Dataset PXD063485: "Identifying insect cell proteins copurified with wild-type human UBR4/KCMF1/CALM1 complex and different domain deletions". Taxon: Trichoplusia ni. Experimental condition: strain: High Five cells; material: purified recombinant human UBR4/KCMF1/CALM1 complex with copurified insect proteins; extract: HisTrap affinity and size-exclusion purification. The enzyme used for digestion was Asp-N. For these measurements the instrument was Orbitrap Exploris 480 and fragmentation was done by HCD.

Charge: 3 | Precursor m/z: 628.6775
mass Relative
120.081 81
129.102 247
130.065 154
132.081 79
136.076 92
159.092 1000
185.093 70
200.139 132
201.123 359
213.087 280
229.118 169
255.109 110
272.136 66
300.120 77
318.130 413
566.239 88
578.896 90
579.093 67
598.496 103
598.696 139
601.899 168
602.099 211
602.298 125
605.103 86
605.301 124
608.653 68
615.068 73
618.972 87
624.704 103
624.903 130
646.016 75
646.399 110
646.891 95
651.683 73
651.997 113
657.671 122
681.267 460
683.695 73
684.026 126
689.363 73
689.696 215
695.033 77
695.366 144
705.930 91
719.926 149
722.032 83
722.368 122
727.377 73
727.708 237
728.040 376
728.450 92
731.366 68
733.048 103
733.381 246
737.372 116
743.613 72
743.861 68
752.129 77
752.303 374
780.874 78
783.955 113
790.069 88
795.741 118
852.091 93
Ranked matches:
* DLAKATKLLVTHFQPDS	90%
Monoisotopic mass: 1883.0153 Da | Precursor error: -2.4 ppm | Matched intensity: 14% | Bonds covered: 3 of 16 | Taxon: Trichoplusia ni | Order taken from the database: D1-L2, A3-F13, P15-S17
Explained peaks: 120.081 = immonium F | 201.123 = a2 | 229.118 = b2 | 300.120 = y3-H2O | 318.130 = y3 | 719.926 = b13(2+) | 783.955 = b14(2+)